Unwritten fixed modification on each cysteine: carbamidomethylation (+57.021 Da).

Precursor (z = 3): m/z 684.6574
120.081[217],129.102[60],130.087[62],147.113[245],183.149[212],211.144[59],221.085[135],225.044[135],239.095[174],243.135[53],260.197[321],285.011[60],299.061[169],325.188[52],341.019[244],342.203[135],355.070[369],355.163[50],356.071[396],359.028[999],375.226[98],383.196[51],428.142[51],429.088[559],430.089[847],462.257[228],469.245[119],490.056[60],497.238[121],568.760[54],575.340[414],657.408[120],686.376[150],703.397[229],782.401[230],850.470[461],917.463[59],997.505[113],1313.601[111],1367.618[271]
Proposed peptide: GDGGPILESNDM[+15.9949]FQLSDIK (high)
Mods: oxidation on M12
Theoretical neutral mass: 2050.9517 Da
Precursor error: -0.7 ppm
Explained intensity: 34%
Bonds covered: 10 of 18
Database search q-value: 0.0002
Species: Trichoplusia ni
Matched peaks:
120.081[217] [imm F],129.102[60] [y1-H2O],130.087[62] [y1-NH3],147.113[245] [y1],183.149[212] [unknown],211.144[59] [unknown],221.085[135] [unknown],225.044[135] [unknown],239.095[174] [unknown],243.135[53] [unknown],260.197[321] [y2],285.011[60] [unknown],299.061[169] [unknown],325.188[52] [GGPI internal],341.019[244] [unknown],342.203[135] [unknown],355.070[369] [unknown],355.163[50] [unknown],356.071[396] [unknown],359.028[999] [unknown],375.226[98] [y3],383.196[51] [unknown],428.142[51] [unknown],429.088[559] [unknown],430.089[847] [unknown],462.257[228] [y4],469.245[119] [unknown],490.056[60] [unknown],497.238[121] [b6],568.760[54] [unknown],575.340[414] [y5],657.408[120] [unknown],686.376[150] [y6-NH3],703.397[229] [y6],782.401[230] [unknown],850.470[461] [y7],917.463[59] [unknown],997.505[113] [y8],1313.601[111] [y11],1367.618[271] [unknown]

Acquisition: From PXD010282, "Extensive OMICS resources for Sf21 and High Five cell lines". The study's record names Spodoptera frugiperda and Trichoplusia ni. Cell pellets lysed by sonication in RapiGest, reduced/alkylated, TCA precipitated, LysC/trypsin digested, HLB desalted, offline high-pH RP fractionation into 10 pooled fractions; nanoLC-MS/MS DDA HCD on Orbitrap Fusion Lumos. Sample conditions: strain: High Five; material: cells; extract: tryptic peptides, high pH reversed-phase prefractionated; method: MaxQuant Andromeda peak list, HCD FTMS. Enzyme used for proteolysis: trypsin. Processing: isotope clusters collapsed and converted to charge 1; other peaks left as measured.